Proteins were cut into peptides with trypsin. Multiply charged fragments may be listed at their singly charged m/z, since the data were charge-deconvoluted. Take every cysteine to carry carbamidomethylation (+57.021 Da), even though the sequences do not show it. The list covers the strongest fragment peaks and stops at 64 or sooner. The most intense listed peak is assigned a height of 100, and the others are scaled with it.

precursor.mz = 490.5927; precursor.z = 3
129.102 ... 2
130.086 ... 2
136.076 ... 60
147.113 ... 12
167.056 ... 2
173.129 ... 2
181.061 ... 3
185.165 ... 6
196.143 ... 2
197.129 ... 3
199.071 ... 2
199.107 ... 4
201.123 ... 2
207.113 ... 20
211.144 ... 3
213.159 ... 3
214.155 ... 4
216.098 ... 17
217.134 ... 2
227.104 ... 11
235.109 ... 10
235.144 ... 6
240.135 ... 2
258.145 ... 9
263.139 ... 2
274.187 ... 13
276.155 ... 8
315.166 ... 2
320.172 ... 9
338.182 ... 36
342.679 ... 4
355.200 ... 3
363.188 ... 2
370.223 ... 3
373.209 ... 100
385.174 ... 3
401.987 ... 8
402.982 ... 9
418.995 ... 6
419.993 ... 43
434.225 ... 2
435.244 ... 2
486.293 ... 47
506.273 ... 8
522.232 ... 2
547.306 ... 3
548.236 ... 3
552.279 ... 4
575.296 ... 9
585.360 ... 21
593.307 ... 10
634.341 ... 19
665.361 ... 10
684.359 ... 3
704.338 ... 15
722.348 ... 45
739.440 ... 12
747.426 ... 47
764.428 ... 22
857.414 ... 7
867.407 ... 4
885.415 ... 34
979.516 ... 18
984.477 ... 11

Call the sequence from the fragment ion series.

The precursor has m/z 490.5927 and charge 3+, which gives a neutral mass of 1468.756 Da.

With water plus a proton (19.018) as the starting point, the y ladder from the C-terminus reads:
y1 147.113: +128.095 = K
y2 276.155: +129.042 = E
y3 373.209: +97.054 = P
y4 486.293: +113.084 = L/I
y5 585.360: +99.067 = V
From: last y ion; to: whole peptide (MH+); difference: 884.40 = a gap (residues unknown)

Start at 1.007 (a proton) and follow the b series from the N-terminus:
b2 201.123: +200.116 = a gap that could be L/I + S, or T + V
b3 338.182: +137.059 = H
b5 506.273: +168.091 = a gap that could be A + P
b6 593.307: +87.034 = S
b7 722.348: +129.041 = E
b8 885.415: +163.067 = Y
b9 984.477: +99.062 = V

Sequence with mass gaps: {200.116}H{168.091}SEYVLPEK. Leu and Ile weigh the same, so both are written L.

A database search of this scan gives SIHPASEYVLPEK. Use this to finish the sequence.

SI accounts for the 200.116 gap (calc. 200.116).
PA accounts for the 168.091 gap (calc. 168.090).
Peptide mass: 1468.756 Da (calculated).

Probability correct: 0.99
Explained peaks: 129.102 y_1-H2O+, 130.086 y_1-NH3+, 136.076 immonium Y, 147.113 y_1+, 173.129 a_2+, 185.165 internal-VL-CO, 199.107 internal-PE-CO, 201.123 b_2+, 211.144 internal-LP, 213.159 internal-VL, 227.104 internal-PE, 235.144 internal-YV-CO, 258.145 y_2-H2O+, 263.139 internal-YV, 276.155 y_2+, 320.172 b_3-H2O+, 338.182 b_3+, 355.200 y_3-H2O+, 373.209 y_3+, 385.174 internal-PASE, 486.293 y_4+, 506.273 b_5+, 548.236 internal-PASEY, 575.296 b_6-H2O+, 585.360 y_5+, 593.307 b_6+, 704.338 b_7-H2O+, 722.348 b_7+, 857.414 a_8+, 867.407 b_8-H2O+, 885.415 b_8+, 984.477 b_9+